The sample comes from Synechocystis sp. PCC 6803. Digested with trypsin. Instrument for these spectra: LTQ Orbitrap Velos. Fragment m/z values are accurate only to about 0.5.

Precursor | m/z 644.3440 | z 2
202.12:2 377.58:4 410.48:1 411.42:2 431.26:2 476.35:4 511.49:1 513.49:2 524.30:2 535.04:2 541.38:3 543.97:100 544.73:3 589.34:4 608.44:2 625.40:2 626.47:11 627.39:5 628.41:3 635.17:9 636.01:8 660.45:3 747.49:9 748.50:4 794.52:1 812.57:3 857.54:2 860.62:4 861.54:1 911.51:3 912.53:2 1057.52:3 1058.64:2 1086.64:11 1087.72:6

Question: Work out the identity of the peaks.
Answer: 543.97 (y10(2+)) | 1086.64 (y10) | 635.17 (prec-18(2+)) | 747.49 (y7) | 1087.72 (y10 isotope) | 860.62 (y8) | 748.50 (y7 isotope) | 476.35 (y4) | 589.34 (y5) | 660.45 (y6) | 911.51 (b9) | 812.57 (b8) | 628.41 (b6) | 541.38 (b5) | 535.04 (y10-18(2+)) | 524.30 (b5-17) | 912.53 (b9 isotope) | 202.12 (b2) | 861.54 (y8 isotope) | 794.52 (b8-18)

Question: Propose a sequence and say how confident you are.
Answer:
* SNPELSALVTEK [99%]

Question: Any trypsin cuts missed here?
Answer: The peptide contains none.

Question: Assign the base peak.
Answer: For m/z 543.97, the assignment is y10(2+): the last 10 residues (PELSALVTEK), charge 2+.

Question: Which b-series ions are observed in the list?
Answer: b2, b5, b6, b8 and b9.

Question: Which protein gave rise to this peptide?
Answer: Alpha-1,4 glucan phosphorylase (glgP, P73546), residues 506 to 517.